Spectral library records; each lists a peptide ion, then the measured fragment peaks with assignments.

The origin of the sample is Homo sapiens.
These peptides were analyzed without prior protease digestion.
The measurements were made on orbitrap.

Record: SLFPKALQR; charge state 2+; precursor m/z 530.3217
mz[74.060]=19;mz[84.081]=35 (imm. K-17);mz[86.097]=142 (imm. L/I);mz[87.056]=19;mz[102.056]=17;
mz[104.071]=12;mz[110.072]=14;mz[112.088]=19 (imm. R-17);mz[116.071]=13;mz[120.081]=285 (imm. F);
mz[129.102]=74;mz[130.086]=13;mz[136.076]=24;mz[147.114]=17;mz[159.114]=12;
mz[173.129]=183 (a2);mz[175.087]=26;mz[175.120]=94 (y1);mz[187.109]=23;mz[201.124]=213 (b2);
mz[226.155]=43 (internal PK);mz[229.118]=23;mz[271.178]=30;mz[299.173]=18;mz[303.174]=25 (y2);
mz[369.225]=36;mz[416.264]=16 (y3);mz[428.289]=26;mz[435.258]=13;mz[483.270]=18;
mz[487.302]=121 (y4);mz[512.294]=20;mz[513.279]=54;mz[520.768]=11;mz[521.264]=15;
mz[596.358]=16;mz[615.395]=127 (y5);mz[633.298]=39;mz[695.422]=18 (y6-17);mz[712.444]=999 (y6);
mz[801.397]=22;mz[830.459]=11;mz[859.516]=447 (y7);mz[961.562]=70;mz[998.503]=30
Reliability: 0.99